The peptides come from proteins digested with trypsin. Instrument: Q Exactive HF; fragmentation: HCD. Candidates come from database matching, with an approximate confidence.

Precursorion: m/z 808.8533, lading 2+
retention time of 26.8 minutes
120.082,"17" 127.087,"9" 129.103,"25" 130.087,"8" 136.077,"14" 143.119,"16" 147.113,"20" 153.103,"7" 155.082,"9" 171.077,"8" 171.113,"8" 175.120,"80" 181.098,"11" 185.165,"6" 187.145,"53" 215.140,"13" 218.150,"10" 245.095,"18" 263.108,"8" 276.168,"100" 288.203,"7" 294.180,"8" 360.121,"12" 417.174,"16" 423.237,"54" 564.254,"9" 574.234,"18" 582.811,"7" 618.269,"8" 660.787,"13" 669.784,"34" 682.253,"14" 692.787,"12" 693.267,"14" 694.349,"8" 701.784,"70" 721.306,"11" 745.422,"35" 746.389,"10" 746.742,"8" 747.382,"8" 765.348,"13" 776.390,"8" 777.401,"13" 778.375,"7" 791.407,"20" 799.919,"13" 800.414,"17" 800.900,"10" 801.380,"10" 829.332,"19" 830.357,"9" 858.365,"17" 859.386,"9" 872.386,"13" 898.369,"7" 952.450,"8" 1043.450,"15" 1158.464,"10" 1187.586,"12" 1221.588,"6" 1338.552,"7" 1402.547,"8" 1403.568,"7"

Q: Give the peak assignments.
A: 175.120 (y1 +R) | 276.168 (y2 +T) | 423.237 (y3 +F) | 574.234 (y4 +C(triox)) | 721.306 (y5 +F) | 858.365 (y6 +H) | 1158.464 (y9 +DGQ) | 1402.547 (y11 +PM(ox)) | 701.784 (y11(2+)) | 215.140 (b2 +TI) | 1043.450 (b9) | 1338.552 (y11-CH4SO) | 669.784 (y11-CH4SO(2+)) | 692.787 (y11-H2O(2+)) | 693.267 (y11-NH3(2+)) | 294.180 (b3-H2O) | 187.145 (a2) | 245.095 (int. PM(ox)) | 120.082 (Imm-F)

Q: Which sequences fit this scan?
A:
1) TIPM(ox)DGQHFC(triox)FTR (confidence 85%)
2) TIP(ox)MDGQHFC(triox)FTR (confidence 5%)
The fragments leave the site open.

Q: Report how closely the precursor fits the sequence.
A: Expected m/z 808.8452; deviation +10.0 ppm.